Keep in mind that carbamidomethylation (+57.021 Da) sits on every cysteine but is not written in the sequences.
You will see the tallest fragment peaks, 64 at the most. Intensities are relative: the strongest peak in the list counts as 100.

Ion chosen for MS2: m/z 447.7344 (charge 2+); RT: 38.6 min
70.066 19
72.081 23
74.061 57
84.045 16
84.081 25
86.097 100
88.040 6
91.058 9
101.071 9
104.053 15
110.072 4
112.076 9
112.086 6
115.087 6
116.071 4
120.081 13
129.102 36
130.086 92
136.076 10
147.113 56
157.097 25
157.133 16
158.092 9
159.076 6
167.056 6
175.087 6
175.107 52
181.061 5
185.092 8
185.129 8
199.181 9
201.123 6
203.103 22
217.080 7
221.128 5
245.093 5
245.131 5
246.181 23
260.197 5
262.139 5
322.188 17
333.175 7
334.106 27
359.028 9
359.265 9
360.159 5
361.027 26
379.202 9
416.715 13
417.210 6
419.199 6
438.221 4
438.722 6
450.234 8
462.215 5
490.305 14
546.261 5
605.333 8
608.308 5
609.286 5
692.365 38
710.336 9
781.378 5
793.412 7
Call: TTSDMLVK
Assignment confidence: 0.99
Not ruled out: none
PTMs: none | Chemical formula: C37H67N9O14S | Calculated mass: 893.4528 Da | Error: +1.6 ppm | Matched intensity: 63% | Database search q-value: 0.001 | From protein: TonB-dependent receptor, plug (PBR_0848, D8E0M3) | Protein positions: 694-701 | Taxon: Segatella baroniae | Neutral mass: 893.454 Da | Residues whose order the peaks leave open: none
Marked peaks: 72.08 [imm(V)] | 74.06 [a1] | 84.08 [imm(K-NH3)] | 86.10 [imm(L/I)] | 88.04 [imm(D)] | 104.05 [imm(M)] | 129.10 [y1-H2O] | 130.09 [y1-NH3] | 147.11 [y1] | 175.11 [a2] | 185.09 [b2-H2O] | 203.10 [b2] | 245.13 [int(ML)] | 246.18 [y2] | 262.14 [a3] | 334.11 [int(SDM)] | 359.27 [y3] | 360.16 [int(DML)] | 490.31 [y4] | 605.33 [y5] | 692.37 [y6] | 793.41 [y7]

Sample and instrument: Source species: Segatella baroniae B14. Sample conditions: strain: B14; material: cells; medium: M2-B. The proteins underwent trypsin digestion. Acquired on Q Exactive HF with HCD.